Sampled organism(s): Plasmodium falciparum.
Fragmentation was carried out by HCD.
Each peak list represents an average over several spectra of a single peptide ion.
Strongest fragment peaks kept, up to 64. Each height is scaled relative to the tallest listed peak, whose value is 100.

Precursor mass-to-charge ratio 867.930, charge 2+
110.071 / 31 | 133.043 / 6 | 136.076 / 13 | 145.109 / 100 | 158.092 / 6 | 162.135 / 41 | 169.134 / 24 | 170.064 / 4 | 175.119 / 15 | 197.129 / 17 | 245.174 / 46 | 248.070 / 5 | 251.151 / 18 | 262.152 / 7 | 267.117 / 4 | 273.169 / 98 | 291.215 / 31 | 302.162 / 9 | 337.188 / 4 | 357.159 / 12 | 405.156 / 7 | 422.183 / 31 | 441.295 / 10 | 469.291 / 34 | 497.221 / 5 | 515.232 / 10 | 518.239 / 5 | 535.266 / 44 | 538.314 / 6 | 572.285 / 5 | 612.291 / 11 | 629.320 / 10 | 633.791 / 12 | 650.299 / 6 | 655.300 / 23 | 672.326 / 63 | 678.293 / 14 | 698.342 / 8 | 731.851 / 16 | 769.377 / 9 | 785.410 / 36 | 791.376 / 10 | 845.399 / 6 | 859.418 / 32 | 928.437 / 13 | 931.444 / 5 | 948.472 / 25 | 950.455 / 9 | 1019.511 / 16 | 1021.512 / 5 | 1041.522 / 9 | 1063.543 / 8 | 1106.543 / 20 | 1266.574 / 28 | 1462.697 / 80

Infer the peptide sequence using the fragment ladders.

The precursor appears at m/z 867.930 with charge 2+; its neutral mass is 1733.845 Da.

We read the y series from the C-terminus, starting from water plus a proton (19.018):
y1 175.119: +156.101 = R
y2 262.152: +87.033 = S
y? 422.183: +160.031 = maybe C + G; order not shown
y? 535.266: +113.083 = L/I
y? 672.326: +137.060 = H
y? 785.410: +113.084 = L/I
y? 948.472: +163.062 = Y
y? 1019.511: +71.039 = A
y? 1106.543: +87.032 = S
y? 1266.574: +160.031 = maybe C + G; order not shown
y? 1462.697: +196.123 = maybe P + V; order not shown
MH+ exceeds the last y ion by 272.16, corresponding to Q with the terminal +144.10

We read the b series from the N-terminus, starting from a proton (1.007):
b1 273.169: +272.162 = Q with the terminal +144.10
b3 469.291: +196.122 = maybe P + V; order not shown
b? 629.320: +160.029 = maybe C + G; order not shown
b? 950.455: +321.135 = a stretch that the mass alone does not identify
b? 1063.543: +113.088 = L/I

Combined: (+144.10)-Q[196.122 Da][160.029 Da]SAYLHL[160.031 Da]SR. These steps give only the mass of each gap. Read L as L or I.

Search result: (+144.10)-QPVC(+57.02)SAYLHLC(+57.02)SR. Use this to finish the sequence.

196.122 = PV (calculated 196.121)
160.029 = C(+57.02) (calculated 160.031)
160.031 = C(+57.02) (calculated 160.031)
Total: 1733.846 Da calculated, 1733.845 Da from the precursor.

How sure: very strong
Annotated peaks:
  175.12 y1
  262.15 y2
  422.18 y3
  535.27 y4
  672.33 y5
  785.41 y6
  948.47 y7
  1019.51 y8
  1106.54 y9
  1266.57 y10
  633.79 y10^2
  1462.70 y12
  731.85 y12^2
  273.17 b1
  469.29 b3
  629.32 b4
  950.46 b7
  1063.54 b8
  158.09 y1-NH3
  405.16 y3-NH3
  518.24 y4-NH3
  655.30 y5-NH3
  931.44 y7-NH3
  612.29 b4-NH3
  698.34 b5-H2O
  769.38 b6-H2O
  245.17 a1
  441.30 a3
  859.42 prec-NH3^2
  169.13 internal PV-CO
  197.13 internal PV
  248.07 internal C(+57.02)S
  251.15 internal LH
  357.16 internal PVC(+57.02)
  515.23 internal PVC(+57.02)SA
  678.29 internal PVC(+57.02)SAY
  110.07 immonium H
  133.04 immonium C(cam)
  136.08 immonium Y
  145.11 whole tag